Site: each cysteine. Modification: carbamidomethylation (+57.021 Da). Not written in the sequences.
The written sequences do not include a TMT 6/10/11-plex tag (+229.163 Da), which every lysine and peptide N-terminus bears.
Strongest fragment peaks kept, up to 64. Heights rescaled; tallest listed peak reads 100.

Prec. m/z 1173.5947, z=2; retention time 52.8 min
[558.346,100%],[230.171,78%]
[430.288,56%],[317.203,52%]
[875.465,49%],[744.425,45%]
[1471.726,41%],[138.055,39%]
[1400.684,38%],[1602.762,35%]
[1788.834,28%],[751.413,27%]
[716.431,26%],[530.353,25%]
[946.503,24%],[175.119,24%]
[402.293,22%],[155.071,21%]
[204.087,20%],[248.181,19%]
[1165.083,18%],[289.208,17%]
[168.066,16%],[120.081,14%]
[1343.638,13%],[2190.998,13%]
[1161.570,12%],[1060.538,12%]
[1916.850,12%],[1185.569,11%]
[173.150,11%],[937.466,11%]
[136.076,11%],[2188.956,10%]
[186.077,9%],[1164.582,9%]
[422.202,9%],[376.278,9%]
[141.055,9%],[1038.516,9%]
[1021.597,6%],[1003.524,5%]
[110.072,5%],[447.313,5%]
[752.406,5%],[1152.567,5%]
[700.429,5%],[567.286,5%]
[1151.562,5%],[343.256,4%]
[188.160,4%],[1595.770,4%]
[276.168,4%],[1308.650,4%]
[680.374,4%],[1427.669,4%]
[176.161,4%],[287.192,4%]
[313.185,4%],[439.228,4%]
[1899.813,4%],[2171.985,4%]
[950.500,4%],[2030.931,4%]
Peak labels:
y1 +R 175.119
y2 +T 276.168
y3 +Y 439.228
y4 +Q 567.286
y5 +L 680.374
y6 +A 751.413
y8 +GE 937.466
y9 +T 1038.516
y10 +F 1185.569
y12 +GT 1343.638
y13 +G 1400.684
y14 +A 1471.726
y15 +M 1602.762
y16 +W 1788.834
b1 +S 317.203
b2 +L 430.288
b3 +Q 558.346
b4 +W 744.425
b5 +M 875.465
b6 +A 946.503
b7 +G 1003.524
b8 +G 1060.538
b9 +T 1161.570
b10 +F 1308.650
b13 +TGE 1595.770
y3-NH3 422.202
a1 289.208
a2 402.293
a3 530.353
a4 716.431
precursor-H2O++ 1164.582
precursor-NH3++ 1165.083
int(ALQ) 313.185
imm. F 120.081
imm. Y 136.076
intact tag 230.171
Likeliest peptide: SLQWMAGGTFTGEALQYTR
Match probability: 99%
Theoretical neutral mass: 2345.1677 Da | Mass error: +3.0 ppm | Backbone bonds with an ion: 17 of 18 | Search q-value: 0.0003 | Taxon: Homo sapiens | Order not shown by the fragments: G12-E13

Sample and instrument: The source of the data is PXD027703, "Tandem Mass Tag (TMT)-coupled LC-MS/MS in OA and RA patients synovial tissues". Sample from Homo sapiens. Recorded for this sample: run type: fraction series; material: synovial tissue; mixed groups: rheumatoid arthritis pools and osteoarthritis pools; extract: high pH reversed-phase peptide fraction. Digestion was done with trypsin. MS2 spectra: HCD, acquired on Q Exactive.